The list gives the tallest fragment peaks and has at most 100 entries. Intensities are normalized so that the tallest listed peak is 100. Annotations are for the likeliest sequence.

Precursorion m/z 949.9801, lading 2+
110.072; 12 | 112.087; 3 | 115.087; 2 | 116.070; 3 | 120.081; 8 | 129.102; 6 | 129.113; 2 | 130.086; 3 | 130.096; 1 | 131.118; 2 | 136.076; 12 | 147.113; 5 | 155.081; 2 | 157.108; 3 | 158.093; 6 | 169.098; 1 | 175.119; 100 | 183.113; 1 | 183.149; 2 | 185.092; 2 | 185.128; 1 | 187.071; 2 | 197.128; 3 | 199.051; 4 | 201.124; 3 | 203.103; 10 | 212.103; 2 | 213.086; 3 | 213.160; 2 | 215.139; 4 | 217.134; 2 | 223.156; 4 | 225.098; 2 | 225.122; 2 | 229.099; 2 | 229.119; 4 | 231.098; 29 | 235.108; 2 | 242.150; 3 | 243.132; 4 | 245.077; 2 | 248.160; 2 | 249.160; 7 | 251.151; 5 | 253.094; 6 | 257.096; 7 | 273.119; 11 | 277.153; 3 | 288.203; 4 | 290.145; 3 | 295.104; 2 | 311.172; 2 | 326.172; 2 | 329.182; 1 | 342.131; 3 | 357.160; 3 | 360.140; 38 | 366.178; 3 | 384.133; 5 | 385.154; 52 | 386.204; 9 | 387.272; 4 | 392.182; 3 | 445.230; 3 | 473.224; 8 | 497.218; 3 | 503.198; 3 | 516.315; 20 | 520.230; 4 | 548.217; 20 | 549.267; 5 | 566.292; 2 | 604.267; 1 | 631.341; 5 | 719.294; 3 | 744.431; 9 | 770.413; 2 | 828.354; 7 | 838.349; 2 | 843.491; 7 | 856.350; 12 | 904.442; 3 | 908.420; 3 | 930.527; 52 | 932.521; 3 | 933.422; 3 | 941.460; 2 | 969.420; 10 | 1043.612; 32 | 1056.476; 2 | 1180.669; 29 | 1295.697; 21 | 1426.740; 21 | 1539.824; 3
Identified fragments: 175.119 (y1 +R), 288.203 (y2 +L), 387.272 (y3 +V), 516.315 (y4 +E), 631.341 (y5 +D), 744.431 (y6 +L), 843.491 (y7 +V), 930.527 (y8 +S), 1043.612 (y9 +I), 1180.669 (y10 +H), 1295.697 (y11 +D), 1426.740 (y12 +M), 1539.824 (y13 +I), 770.413 (y13^2), 231.098 (b2 +TE), 360.140 (b3 +E), 473.224 (b4 +I), 604.267 (b5 +M), 719.294 (b6 +D), 856.350 (b7 +H), 1056.476 (b9 +IS), 157.108 (y1-H2O), 158.093 (y1-NH3), 213.086 (b2-H2O), 342.131 (b3-H2O), 203.103 (a2), 445.230 (a4), 828.354 (a7), 941.460 (p-NH3^2), 183.113 (IS-H2O internal), 201.124 (IS internal), 213.160 (VL internal), 215.139 (EI-CO internal), 223.156 (HI-CO internal), 225.098 (DH-CO internal), 225.122 (EI-H2O internal), 229.119 (LD internal), 243.132 (EI internal), 245.077 (DE internal), 251.151 (HI internal), 253.094 (DH internal), 366.178 (DHI internal), 384.133 (MDH internal), 497.218 (IMDH internal), 110.072 (Imm-H), 112.087 (Imm-R-NH3), 129.113 (Imm-R)
Putative peptide: TEEIMDHISVLDEVLR
Conf.: near certain, 99%
Lower-ranked matches: none
PTMs: none
Theoretical neutral mass: 1897.9455 Da
Bonds covered: 14 of 15
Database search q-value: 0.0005

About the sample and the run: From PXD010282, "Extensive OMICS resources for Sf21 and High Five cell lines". Species in the dataset: Spodoptera frugiperda and Trichoplusia ni. Recorded for this sample: strain: Sf21; material: cells; extract: tryptic peptides, high pH reversed-phase prefractionated; method: MaxQuant Andromeda peak list, HCD FTMS. The sample was digested using trypsin. Where isotope peaks gave a fragment's charge, it was converted to its singly charged m/z.